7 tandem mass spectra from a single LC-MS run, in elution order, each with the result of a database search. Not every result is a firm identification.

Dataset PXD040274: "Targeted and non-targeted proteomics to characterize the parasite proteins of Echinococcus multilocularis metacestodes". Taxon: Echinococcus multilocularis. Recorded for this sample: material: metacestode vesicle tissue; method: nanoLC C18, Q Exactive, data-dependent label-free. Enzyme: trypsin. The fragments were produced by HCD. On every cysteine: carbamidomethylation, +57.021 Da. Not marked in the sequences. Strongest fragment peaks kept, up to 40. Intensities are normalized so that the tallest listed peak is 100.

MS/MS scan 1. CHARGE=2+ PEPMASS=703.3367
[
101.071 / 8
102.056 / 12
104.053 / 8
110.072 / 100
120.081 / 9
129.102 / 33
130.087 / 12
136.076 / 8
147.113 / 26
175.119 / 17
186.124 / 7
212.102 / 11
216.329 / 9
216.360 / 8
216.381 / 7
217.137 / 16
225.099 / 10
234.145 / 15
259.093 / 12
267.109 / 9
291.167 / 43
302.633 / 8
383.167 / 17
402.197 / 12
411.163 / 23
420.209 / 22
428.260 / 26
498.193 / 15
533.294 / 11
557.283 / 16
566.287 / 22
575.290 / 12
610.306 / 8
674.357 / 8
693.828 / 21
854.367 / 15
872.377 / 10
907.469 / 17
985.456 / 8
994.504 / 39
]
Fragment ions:
102.06,E immonium
110.07,H immonium
129.10,y1-H2O
130.09,y1-NH3
147.11,y1
225.10,int HS
234.15,y2
267.11,int EH
291.17,y3
383.17,a4
402.20,y4-H2O
411.16,b4
420.21,y4
498.19,b5
533.29,y5
557.28,y11-H2O++
566.29,y11++
693.83,prec-H2O++
854.37,b9-H2O
872.38,b9
907.47,y9
985.46,b10
994.50,y10
Candidates:
* SGEHSSSSLLEGSK isolated at M+1 - very strong, 99%

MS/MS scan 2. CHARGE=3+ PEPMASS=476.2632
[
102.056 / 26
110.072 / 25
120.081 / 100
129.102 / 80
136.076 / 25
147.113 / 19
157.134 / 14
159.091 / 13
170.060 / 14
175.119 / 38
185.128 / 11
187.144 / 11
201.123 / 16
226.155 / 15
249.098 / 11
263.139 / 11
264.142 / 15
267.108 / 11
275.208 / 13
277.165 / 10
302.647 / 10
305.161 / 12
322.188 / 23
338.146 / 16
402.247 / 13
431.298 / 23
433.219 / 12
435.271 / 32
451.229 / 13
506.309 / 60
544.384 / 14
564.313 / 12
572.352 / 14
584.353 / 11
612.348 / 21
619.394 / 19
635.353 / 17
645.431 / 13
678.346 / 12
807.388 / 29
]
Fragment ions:
102.06,E immonium
120.08,F immonium
157.13,int LA-CO
175.12,y1
185.13,int LA
226.16,b2
305.16,y2-NH3
322.19,y2
402.25,b4-H2O
435.27,y3
506.31,y4
619.39,y5
678.35,b6
807.39,b7
Candidates:
* KPPPEEELALFR isolated at M+1 - very strong, 99%

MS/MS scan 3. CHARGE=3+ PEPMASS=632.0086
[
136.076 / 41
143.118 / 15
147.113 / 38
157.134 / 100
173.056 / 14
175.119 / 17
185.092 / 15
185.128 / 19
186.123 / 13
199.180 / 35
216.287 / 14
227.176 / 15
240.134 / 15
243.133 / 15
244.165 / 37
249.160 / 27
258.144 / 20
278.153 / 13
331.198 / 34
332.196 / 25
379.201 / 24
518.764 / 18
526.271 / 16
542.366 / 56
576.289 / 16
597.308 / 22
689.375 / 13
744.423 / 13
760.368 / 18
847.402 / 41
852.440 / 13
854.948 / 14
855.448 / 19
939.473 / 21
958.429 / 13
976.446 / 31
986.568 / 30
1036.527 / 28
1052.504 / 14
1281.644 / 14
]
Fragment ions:
147.11,y1
157.13,a2
185.13,b2
542.37,y5
744.42,y7
854.95,y15++
855.45,y15++ isotope
1281.64,y11
Candidates:
* AIGEIKDFFQSDPLGKK isolated at M+1 - strong, 85%
* another sequence or form - very weak, 15%

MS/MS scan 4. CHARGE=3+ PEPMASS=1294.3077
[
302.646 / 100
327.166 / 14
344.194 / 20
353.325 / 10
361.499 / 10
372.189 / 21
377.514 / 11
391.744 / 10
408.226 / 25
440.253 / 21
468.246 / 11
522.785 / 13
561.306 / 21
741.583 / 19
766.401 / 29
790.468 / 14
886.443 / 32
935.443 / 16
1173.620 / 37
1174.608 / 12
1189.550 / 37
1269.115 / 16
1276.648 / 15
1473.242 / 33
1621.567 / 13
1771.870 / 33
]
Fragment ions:
344.19,a4
372.19,b4
468.25,b5-NH3
561.31,y4
886.44,y14++
935.44,b9
1189.55,y9
1269.12,y21++
1473.24,y25++
1771.87,y14
Candidates:
* SGNLLSDFTPPVN(+0.98)PPTEIIDPNDKKPETWDEREK isolated at M+1 - very weak, 35%
* SGNLLSDFTPPVNPPTEIIDPNDKKPETWDEREK isolated at M+2 - very weak, 25%
* another sequence or form - weak, 40%
Deamidation and a 13C precursor both add about 1 Da.

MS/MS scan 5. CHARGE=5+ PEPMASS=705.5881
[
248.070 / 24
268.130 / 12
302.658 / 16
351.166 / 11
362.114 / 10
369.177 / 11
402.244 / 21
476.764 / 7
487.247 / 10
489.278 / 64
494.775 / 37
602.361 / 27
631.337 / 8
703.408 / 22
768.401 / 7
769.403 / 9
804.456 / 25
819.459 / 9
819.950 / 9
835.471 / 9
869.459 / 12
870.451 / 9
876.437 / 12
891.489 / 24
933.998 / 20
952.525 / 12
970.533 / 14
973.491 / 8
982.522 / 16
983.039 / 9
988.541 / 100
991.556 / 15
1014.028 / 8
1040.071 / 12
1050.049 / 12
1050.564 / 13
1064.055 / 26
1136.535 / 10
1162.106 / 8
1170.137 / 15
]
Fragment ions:
402.24,y4
489.28,y5
494.78,y10++
602.36,y6
703.41,y7
804.46,y8
891.49,y9
970.53,y10-H2O
988.54,y10
1040.07,b19++
1170.14,b21++
Candidates:
* VLTALEALHVGVPYIHHVEPYPVPSTTISGVAR isolated at M+1 - strong, 90%

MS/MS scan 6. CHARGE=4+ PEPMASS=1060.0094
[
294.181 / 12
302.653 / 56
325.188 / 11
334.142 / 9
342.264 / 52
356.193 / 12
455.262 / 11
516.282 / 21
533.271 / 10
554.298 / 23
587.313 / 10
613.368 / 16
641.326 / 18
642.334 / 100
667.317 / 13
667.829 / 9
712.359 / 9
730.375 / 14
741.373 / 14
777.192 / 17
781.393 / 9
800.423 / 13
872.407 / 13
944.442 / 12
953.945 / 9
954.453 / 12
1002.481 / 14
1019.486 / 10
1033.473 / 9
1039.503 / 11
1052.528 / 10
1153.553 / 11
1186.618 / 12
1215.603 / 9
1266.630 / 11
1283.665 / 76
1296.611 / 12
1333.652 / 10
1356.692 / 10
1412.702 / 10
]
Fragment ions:
294.18,y2
334.14,int AFD
356.19,b4
455.26,b5
554.30,y4
641.33,y5
642.33,y11++
872.41,b8
1019.49,b9
1186.62,y10
1266.63,y11-NH3
1283.67,y11
1333.65,b12
1412.70,y12
Candidates:
* VAANVCWAFSNLADSAFDAVSAGEQGALEPPTYALSPYFK isolated at M+2 - strong, 90%

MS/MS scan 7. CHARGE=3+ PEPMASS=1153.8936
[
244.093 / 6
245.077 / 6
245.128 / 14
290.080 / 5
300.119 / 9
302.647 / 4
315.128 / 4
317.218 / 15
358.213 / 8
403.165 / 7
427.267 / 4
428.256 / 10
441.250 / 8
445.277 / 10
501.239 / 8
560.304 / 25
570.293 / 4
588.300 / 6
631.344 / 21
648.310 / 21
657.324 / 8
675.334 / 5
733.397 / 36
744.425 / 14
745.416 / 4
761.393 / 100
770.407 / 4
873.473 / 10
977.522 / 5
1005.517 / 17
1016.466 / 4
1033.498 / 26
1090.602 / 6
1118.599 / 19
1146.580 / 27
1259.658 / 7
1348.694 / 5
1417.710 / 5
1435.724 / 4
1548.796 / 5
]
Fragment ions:
244.09,int NE
245.08,int DE
245.13,int PF
290.08,int CE
315.13,int ADQ
317.22,y3
358.21,int FIP
403.17,int LCE
427.27,y4-H2O
428.26,y4-NH3
445.28,y4
501.24,b4
560.30,y5
588.30,int PFLTE
631.34,y6
648.31,b5
675.33,int PFLTES
733.40,a6
744.43,y7
761.39,b6
873.47,y8
977.52,a8
1005.52,b8
1016.47,y9-NH3
1033.50,y9
1090.60,a9
1118.60,b9
1146.58,y10
1259.66,y11
1348.69,b11
1417.71,b12-H2O
1435.72,b12
1548.80,b13
Candidates:
* TRNEFIPFLTESIYDEDEILCELADQLGK isolated at M+1 - very strong, 99%